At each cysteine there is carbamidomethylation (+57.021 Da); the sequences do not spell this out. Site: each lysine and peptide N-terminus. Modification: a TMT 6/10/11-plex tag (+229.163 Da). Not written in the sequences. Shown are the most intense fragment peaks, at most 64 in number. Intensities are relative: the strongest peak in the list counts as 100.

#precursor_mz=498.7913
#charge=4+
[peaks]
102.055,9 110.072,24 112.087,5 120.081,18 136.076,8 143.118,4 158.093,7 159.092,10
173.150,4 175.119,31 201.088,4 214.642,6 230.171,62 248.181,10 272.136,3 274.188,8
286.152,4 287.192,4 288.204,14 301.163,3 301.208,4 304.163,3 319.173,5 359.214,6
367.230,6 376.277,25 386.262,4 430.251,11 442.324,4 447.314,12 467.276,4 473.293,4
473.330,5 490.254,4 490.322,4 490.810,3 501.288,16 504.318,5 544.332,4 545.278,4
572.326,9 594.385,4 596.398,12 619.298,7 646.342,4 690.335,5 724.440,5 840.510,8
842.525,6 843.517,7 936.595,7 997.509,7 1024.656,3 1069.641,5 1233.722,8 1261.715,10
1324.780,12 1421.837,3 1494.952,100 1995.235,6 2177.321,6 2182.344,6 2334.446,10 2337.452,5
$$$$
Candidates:
- AEAAPPLRPEHFAK [0.99]
Precursor error: +0.1 ppm | Backbone bonds with an ion: 8 of 13 | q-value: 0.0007 | Organism: Homo sapiens | Observed mass: 1991.136 Da | Residues whose order the peaks leave open: P5-E10
Peak annotations: 102.055 = imm(E); 110.072 = imm(H); 112.087 = imm(R-NH3); 120.081 = imm(F); 230.171 = intact tag; 301.208 = b1; 376.277 = y1; 430.251 = b2; 447.314 = y2; 473.293 = a3; 501.288 = b3; 544.332 = a4; 572.326 = b4; 594.385 = y3; 1233.722 = a10; 1261.715 = b10

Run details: The sample is from Homo sapiens. Experimental condition: strain: iPSC line with NKX2-1 GFP and SFTPC tdTomato reporters; material: iPSC-derived alveolar epithelial type 2 cells; genotype: doxycycline-inducible KRAS G12D in AAVS1; extract: whole proteome; tmt mix: doxycycline vs vehicle. The digest was prepared with trypsin. Acquisition was done on Q Exactive HF-X. Multiply charged fragments may be listed at their singly charged m/z, since the data were charge-deconvoluted.